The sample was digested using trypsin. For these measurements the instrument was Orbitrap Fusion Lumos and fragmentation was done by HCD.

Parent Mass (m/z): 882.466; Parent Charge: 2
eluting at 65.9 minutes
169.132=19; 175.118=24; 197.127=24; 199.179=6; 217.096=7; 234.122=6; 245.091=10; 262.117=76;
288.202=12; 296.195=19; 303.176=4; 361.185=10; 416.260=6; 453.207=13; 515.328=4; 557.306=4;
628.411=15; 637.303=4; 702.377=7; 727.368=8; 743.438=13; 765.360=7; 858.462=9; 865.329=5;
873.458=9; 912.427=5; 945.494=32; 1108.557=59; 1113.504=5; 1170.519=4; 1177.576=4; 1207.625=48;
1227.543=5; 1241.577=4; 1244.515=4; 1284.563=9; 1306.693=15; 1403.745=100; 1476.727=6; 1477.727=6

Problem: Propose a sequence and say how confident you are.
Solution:
1. FNVPVVYSDDIVLQR [0.99]

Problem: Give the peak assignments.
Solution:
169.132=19 int. VP-CO; 175.118=24 y1; 197.127=24 int. VP; 199.179=6 unknown; 217.096=7 unknown; 234.122=6 a2; 245.091=10 b2-NH3; 262.117=76 b2;
288.202=12 unknown; 296.195=19 int. VPV; 303.176=4 y2; 361.185=10 b3; 416.260=6 y3; 453.207=13 unknown; 515.328=4 y4; 557.306=4 b5;
628.411=15 y5; 637.303=4 unknown; 702.377=7 y12^2; 727.368=8 unknown; 743.438=13 y6; 765.360=7 unknown; 858.462=9 y7; 865.329=5 unknown;
873.458=9 precursor-H2O^2; 912.427=5 unknown; 945.494=32 y8; 1108.557=59 y9; 1113.504=5 unknown; 1170.519=4 unknown; 1177.576=4 unknown; 1207.625=48 y10;
1227.543=5 unknown; 1241.577=4 unknown; 1244.515=4 unknown; 1284.563=9 unknown; 1306.693=15 y11; 1403.745=100 y12; 1476.727=6 unknown; 1477.727=6 unknown